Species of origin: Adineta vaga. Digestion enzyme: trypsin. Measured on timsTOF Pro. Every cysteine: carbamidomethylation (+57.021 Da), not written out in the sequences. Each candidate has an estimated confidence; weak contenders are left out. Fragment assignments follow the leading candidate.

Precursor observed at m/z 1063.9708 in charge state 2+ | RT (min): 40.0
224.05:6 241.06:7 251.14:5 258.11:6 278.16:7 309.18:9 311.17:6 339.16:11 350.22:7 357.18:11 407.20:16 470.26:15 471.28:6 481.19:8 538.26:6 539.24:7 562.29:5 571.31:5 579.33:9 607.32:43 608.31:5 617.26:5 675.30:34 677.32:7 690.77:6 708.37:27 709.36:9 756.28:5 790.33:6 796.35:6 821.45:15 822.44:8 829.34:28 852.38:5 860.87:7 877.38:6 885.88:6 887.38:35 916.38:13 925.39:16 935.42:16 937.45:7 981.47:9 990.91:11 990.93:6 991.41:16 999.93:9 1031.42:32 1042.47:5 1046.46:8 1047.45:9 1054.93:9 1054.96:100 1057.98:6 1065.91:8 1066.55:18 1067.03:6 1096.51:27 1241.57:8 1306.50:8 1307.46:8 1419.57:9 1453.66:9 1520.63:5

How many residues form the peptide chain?
Peptide length = 18 residues.

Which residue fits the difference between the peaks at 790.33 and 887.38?
Difference 97.05, in line with proline (P) (residue mass 97.05).

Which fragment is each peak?
y2 278.16 | y3 407.20 | y5 675.30 | y6 790.33 | y7 887.38 | y9 1031.42 | y11 1306.50 | y12 1419.57 | y13 1520.63 | y14++ 829.34 | y15++ 885.88 | y16++ 935.42 | b2 258.11 | b3 357.18 | b4 470.26 | b5 607.32 | b6 708.37 | b7 821.45 | b8 981.47 | b9 1096.51 | b15++ 860.87 | b16++ 925.39 | b17++ 990.91 | y15-NH3++ 877.38 | y17-NH3++ 990.93 | b3-H2O 339.16 | b15-NH3++ 852.38 | b16-H2O++ 916.38 | a5 579.33 | parent-H2O++ 1054.96 | internal VLH 350.22 | internal PDHM 481.19 | b17++ isotope 991.41

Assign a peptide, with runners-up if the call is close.
#1 EQVLHTLCDGSPDHMEMK 99%

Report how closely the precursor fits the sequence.
Referenced to the computed m/z of 1063.9688, the error is +1.9 ppm.

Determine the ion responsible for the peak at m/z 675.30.
Ion: y5. m/z: 675.30. Corresponds to the last 5 residues (HMEMK), charge 1+.

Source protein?
HEAT repeat domain-containing protein (BJG266_LOCUS47377, A0A816FX80, Adineta steineri), residues 79 to 96 (not unique: other genes encoding it, 6).

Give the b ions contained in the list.
b2, b3, b4, b5, b6, b7, b8, b9, b15, b16 and b17.